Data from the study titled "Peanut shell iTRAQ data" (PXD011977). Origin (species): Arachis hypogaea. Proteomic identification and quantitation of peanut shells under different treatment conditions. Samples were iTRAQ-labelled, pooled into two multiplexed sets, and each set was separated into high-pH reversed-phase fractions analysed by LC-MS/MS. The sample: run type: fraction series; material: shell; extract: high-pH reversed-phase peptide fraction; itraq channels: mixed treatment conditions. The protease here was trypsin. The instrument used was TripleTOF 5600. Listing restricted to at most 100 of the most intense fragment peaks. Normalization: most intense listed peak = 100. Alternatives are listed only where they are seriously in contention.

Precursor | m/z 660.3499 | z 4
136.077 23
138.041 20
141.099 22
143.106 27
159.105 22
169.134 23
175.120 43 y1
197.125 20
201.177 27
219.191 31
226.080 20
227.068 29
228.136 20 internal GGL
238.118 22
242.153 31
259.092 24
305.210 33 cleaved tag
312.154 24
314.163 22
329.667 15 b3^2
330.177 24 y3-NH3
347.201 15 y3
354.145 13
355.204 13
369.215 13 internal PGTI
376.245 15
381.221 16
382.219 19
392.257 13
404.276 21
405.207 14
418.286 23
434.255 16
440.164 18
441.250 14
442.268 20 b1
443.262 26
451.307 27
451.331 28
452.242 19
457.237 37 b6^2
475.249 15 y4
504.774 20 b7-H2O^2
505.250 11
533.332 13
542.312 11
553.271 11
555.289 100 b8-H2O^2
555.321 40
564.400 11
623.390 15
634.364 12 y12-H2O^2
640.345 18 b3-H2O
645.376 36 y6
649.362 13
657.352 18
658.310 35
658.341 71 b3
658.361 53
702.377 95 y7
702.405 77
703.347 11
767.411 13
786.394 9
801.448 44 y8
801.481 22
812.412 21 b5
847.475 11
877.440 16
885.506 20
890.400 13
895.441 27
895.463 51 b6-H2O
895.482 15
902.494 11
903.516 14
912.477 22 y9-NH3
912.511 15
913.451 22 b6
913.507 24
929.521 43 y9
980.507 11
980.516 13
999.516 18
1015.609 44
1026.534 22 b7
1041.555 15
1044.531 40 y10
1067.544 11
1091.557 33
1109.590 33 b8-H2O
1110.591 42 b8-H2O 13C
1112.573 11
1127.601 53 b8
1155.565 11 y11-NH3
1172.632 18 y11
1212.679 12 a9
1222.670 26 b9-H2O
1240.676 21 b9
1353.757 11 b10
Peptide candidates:
1. (+304.21)-HTDPGTITLLLQDQVGGLQATR, very high, 99%
Theoretical neutral mass: 2637.4393 Da
Mass error: -26.0 ppm
Bond coverage: 17 of 21
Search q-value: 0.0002